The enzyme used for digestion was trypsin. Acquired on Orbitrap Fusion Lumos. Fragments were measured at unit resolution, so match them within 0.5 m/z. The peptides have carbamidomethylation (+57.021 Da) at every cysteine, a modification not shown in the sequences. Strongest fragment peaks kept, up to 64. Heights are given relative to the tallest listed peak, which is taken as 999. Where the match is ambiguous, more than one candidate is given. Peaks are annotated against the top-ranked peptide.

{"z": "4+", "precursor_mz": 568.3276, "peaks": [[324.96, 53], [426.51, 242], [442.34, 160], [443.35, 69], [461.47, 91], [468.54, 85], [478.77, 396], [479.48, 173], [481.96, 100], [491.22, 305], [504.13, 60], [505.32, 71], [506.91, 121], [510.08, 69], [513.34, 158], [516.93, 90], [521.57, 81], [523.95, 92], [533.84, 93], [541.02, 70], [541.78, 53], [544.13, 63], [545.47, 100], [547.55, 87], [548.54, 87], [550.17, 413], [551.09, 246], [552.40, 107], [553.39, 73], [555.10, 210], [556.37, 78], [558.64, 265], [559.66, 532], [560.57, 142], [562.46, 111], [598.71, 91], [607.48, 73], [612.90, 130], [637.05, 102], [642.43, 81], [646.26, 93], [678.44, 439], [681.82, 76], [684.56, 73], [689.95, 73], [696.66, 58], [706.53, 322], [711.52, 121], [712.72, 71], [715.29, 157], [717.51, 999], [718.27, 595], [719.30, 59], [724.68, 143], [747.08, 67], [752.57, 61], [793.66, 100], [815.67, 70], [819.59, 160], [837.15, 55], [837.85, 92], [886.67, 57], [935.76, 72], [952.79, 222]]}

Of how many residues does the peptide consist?
21 residues long.

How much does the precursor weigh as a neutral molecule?
2269.281 Da. Working: subtract the proton mass 1.00728 from the m/z, then multiply by 4.

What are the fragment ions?
442.34 y4
513.34 y5 +A
426.51 y8(2+) +PLK
491.22 y9(2+) +E
548.54 y10(2+) +D
717.51 y13(2+) +PLK
478.77 y13(3+)
678.44 y19(3+)
646.26 b12(2+)
815.67 b15(2+) +EPL

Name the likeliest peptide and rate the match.
HTLDASVLPLKDEPLKAPAVR (almost certain)

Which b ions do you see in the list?
b12 and b15.